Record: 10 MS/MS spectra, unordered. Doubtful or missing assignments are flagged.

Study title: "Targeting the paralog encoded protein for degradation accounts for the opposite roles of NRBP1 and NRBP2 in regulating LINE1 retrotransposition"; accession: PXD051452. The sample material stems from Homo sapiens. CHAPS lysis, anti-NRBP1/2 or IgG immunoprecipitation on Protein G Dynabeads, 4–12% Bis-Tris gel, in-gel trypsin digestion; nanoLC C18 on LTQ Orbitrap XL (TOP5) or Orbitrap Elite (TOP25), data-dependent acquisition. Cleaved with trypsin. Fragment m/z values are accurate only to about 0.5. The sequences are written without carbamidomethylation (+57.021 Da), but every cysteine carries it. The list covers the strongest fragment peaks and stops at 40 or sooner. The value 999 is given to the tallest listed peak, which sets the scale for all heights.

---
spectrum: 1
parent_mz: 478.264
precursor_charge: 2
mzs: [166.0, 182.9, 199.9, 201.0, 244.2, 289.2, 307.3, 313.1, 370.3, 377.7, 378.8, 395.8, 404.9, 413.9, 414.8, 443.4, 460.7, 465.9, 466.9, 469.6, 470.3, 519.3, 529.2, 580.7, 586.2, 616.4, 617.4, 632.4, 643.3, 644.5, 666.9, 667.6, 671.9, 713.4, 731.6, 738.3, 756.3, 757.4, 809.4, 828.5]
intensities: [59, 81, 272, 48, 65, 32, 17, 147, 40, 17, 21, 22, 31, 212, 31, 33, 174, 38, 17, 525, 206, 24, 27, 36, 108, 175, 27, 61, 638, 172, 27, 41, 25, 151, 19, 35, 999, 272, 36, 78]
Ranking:
* AQLGGPE[Methyl]AAK (highly likely, 90%)
Explained intensity: 60%
Peak labels: 289.2 is y3, 313.1 is b3, 378.8 is y8^2, 469.6 is parent-18^2, 529.2 is y5, 586.2 is y6, 643.3 is y7, 644.5 is y7 M+1, 738.3 is b8, 756.3 is y8, 757.4 is y8 M+1, 809.4 is b9

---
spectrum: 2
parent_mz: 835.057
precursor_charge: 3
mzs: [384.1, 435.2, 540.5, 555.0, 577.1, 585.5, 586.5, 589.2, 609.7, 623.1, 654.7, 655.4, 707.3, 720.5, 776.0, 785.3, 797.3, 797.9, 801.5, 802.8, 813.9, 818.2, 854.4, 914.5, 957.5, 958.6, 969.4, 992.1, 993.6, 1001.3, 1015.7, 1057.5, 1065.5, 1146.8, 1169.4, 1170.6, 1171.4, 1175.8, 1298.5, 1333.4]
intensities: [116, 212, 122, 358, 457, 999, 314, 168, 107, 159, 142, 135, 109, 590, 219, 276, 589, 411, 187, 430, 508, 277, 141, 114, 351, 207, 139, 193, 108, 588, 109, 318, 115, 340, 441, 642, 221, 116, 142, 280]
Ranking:
* IPYQSPVSSSESAPGTIM[Oxidation]N[Deamidated]GHGGGR (highly likely, 85%)
Explained intensity: 40%
Peak labels: 585.5 is y12^2, 589.2 is b5, 655.4 is y7, 785.3 is b7, 797.3 is y24^3, 854.4 is b8-18, 1001.3 is y21^2, 1065.5 is y22^2, 1146.8 is y23^2, 1170.6 is y12, 1171.4 is y12 M+1, 1175.8 is b11, 1333.4 is b13

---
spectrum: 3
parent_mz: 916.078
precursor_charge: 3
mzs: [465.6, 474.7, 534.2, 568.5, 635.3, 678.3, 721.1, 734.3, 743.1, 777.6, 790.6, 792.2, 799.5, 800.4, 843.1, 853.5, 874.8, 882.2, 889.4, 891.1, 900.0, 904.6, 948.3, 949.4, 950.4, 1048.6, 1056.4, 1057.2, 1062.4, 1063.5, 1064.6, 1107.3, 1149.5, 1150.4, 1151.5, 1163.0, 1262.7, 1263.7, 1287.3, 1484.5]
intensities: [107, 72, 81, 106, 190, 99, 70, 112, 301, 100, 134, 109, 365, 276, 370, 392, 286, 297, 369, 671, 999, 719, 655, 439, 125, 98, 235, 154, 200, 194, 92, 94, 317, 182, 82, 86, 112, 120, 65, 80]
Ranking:
* RGPNYTSGYGTNSELSNPSETE[Methyl]SER (less likely, 20%)
* RGPNYTSGYGTNSELSNPSETESE[Methyl]R (less likely, 20%)
Peak labels under the best match: 474.7 is y8^2, 534.2 is y4, 635.3 is y5, 678.3 is b13^2, 734.3 is b14-17^2 or b14-18^2, 743.1 is b14^2, 790.6 is b15-18^2, 799.5 is b15^2, 843.1 is b16^2, 891.1 is b17-18^2, 900.0 is b17^2, 948.3 is y8, 949.4 is y8 M+1, 1056.4 is b20^2, 1062.4 is y9, 1107.3 is b21^2, 1149.5 is y10, 1150.4 is y10 M+1, 1262.7 is y11, 1484.5 is b14

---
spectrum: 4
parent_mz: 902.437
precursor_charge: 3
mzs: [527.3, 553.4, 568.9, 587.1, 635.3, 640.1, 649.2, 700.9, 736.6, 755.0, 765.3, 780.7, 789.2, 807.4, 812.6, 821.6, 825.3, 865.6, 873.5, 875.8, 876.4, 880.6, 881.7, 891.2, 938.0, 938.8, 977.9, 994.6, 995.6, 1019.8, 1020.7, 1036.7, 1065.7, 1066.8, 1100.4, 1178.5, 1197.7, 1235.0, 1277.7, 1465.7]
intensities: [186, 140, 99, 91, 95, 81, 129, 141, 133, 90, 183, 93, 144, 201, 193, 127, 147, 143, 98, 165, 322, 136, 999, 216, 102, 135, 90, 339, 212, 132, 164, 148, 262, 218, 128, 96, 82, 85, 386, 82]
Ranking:
* [Delta:H(2)C(2)]-RLQEDKEQM[Oxidation]AQQLAEETQGFQR (more likely than not, 75%)
Peak labels: 527.3 is b8^2, 553.4 is b4, 736.6 is y6, 865.6 is y7, 891.2 is y15^2, 994.6 is y8, 995.6 is y8 M+1, 1019.8 is y17^2, 1065.7 is y9, 1066.8 is y9 M+1, 1100.4 is b18^2

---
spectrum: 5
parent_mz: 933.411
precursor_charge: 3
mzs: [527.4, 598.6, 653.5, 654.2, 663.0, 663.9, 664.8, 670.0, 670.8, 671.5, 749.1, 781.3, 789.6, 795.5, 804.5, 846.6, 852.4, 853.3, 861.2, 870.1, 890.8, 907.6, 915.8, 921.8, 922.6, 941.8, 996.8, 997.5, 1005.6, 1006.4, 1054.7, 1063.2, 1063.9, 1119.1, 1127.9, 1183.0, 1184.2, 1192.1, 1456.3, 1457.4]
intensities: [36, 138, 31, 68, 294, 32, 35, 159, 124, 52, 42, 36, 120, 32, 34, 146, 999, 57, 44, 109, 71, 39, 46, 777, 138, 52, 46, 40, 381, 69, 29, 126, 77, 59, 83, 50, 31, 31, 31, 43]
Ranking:
* EDGNEEDKE[Methyl]NQGDETQGQQPPQRR (more likely than not, 75%)
* EDGNEEDK[Methyl]ENQGDETQGQQPPQRR (less likely, 5%)
Peak labels under the best match: 598.6 is y10^2, 653.5 is y5, 663.0 is y11^2, 749.1 is y13^2, 781.3 is y6, 852.4 is y22^3, 870.1 is y15^2, 941.8 is y16^2, 1005.6 is y17^2, 1063.2 is y18^2, 1127.9 is y19^2, 1192.1 is y20^2

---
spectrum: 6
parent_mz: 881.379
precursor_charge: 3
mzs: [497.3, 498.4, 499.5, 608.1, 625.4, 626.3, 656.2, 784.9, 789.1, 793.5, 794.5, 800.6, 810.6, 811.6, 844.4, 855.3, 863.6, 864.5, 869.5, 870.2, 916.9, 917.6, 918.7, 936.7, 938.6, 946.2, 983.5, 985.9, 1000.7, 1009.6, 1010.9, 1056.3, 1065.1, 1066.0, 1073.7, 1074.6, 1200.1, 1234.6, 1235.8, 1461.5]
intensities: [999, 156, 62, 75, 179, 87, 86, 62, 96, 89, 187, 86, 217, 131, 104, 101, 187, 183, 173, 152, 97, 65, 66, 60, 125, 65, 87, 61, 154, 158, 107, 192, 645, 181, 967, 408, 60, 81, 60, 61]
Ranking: no confident match

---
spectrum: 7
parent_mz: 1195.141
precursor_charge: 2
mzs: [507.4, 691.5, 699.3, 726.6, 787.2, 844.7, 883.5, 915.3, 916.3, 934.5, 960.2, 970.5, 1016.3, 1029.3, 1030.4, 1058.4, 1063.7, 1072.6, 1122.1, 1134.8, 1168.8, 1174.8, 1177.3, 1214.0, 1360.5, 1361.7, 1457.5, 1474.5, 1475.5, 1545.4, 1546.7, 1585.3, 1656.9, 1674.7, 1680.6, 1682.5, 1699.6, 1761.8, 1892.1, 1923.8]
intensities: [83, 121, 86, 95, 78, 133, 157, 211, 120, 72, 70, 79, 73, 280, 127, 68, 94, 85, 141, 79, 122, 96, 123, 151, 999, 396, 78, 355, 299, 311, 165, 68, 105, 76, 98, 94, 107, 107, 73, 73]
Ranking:
* SILALAFQANPNSEEIW[Trp->Kynurenin]LAAVK (less likely, 35%)
Peak labels: 787.2 is y7-17, 915.3 is b9, 1029.3 is b10, 1030.4 is b10 M+1, 1360.5 is y12, 1457.5 is y13-17, 1474.5 is y13, 1475.5 is y13 M+1, 1545.4 is y14, 1680.6 is b16-18

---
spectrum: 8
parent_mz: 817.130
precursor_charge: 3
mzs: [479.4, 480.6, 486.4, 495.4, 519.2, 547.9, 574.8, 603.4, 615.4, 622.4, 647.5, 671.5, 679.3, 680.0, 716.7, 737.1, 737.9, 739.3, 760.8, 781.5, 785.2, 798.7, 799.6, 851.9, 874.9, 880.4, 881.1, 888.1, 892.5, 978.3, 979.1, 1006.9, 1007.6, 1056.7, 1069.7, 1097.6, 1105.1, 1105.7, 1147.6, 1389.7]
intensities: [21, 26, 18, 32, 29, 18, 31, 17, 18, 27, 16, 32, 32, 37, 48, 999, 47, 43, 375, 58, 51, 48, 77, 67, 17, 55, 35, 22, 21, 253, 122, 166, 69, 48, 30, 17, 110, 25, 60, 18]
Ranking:
* VAAPVGPVGPTPTVLPM[Oxidation]GAPVPRPR (less likely, 25%)
Peak labels: 495.4 is b6, 622.4 is b14^2, 737.1 is y22^3, 760.8 is y23^3, 978.3 is y19^2, 1006.9 is y20^2, 1105.1 is y22^2

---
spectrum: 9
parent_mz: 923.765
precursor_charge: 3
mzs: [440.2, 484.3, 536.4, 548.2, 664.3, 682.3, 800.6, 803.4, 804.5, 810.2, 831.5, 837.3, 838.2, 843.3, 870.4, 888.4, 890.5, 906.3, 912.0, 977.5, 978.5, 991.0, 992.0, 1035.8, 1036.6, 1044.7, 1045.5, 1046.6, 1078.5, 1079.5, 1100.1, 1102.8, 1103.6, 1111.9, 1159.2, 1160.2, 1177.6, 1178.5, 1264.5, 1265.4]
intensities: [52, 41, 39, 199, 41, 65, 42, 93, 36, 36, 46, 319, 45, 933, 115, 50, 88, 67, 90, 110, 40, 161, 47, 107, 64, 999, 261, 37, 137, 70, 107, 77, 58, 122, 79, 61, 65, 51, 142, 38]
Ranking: none found

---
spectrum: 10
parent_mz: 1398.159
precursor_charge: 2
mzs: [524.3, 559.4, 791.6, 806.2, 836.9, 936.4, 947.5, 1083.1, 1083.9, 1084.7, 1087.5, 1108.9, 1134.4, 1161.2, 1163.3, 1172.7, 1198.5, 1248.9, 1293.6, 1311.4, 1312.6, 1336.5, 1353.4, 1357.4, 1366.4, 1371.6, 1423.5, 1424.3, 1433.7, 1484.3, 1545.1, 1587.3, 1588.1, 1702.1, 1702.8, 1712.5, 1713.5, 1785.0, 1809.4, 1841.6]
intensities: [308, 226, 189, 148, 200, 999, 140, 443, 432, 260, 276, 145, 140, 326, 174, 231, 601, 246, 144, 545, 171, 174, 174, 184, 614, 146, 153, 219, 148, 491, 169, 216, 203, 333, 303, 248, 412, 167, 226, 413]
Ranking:
* SDSVTDSGPTFNYLLDM[Oxidation]PLW[Oxidation]YLTK (less likely, 30%)
* SDSVTDSGPTFNYLLDM[Oxidation]P[Oxidation]LWYLTK (less likely, 10%)
Peak labels under the best match: 524.3 is y4, 936.4 is y7, 947.5 is b10, 1198.5 is y9, 1293.6 is y10-18, 1311.4 is y10, 1312.6 is y10 M+1, 1353.4 is b13-18, 1371.6 is b13, 1484.3 is b14, 1702.1 is y13, 1712.5 is b16, 1841.6 is b17-18